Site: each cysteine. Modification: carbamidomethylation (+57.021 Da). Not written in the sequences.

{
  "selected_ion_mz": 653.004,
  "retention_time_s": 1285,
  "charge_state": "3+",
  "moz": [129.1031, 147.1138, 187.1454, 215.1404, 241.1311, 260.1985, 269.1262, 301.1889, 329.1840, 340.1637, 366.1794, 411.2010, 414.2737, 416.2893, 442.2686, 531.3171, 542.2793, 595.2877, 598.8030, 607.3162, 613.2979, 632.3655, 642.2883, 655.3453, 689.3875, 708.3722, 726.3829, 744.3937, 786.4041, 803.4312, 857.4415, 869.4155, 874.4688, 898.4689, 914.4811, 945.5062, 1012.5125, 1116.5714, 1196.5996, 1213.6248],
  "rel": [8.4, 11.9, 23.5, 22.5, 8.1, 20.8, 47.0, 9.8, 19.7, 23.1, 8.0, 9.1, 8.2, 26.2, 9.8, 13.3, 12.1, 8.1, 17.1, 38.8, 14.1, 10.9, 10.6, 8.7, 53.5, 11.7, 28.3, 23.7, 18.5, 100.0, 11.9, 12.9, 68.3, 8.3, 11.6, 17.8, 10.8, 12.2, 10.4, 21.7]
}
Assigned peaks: 147.1138 (y1) | 260.1985 (y2) | 416.2893 (y4) | 531.3171 (y5) | 632.3655 (y6) | 689.3875 (y7) | 803.4312 (y8) | 874.4688 (y9) | 945.5062 (y10) | 1116.5714 (y12) | 1213.6248 (y13) | 607.3162 (y13²⁺) | 215.1404 (b2) | 329.1840 (b4) | 442.2686 (b5) | 744.3937 (b9) | 898.4689 (b11) | 1012.5125 (b12) | 129.1031 (y1-H2O) | 786.4041 (y8-NH3) | 857.4415 (y9-NH3) | 1196.5996 (y13-NH3) | 598.8030 (y13-NH3²⁺) | 655.3453 (b8-H2O) | 726.3829 (b9-H2O) | 187.1454 (a2) | 301.1889 (a4) | 414.2737 (a5) | 269.1262 (int PGN) | 340.1637 (int APGN) | 411.2010 (int PGNAA)
Match: ITGGLGSSAPGNAANGTDGVLK - 99%
Calculated monoisotopic mass: 1955.9912 Da
Explained intensity: 88%
Species: Kuenenia stuttgartiensis
Measured neutral mass: 1955.990 Da

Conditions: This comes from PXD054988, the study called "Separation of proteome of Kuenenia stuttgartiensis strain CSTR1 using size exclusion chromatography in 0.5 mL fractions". Taxonomy: Candidatus Kuenenia stuttgartensis. The sample: run type: fraction series; strain: CSTR1; material: cell extract; extract: size exclusion fraction F3 (0.5 mL); fraction: F3. enzyme=trypsin. Mass spectrometer Orbitrap Fusion, fragmentation HCD.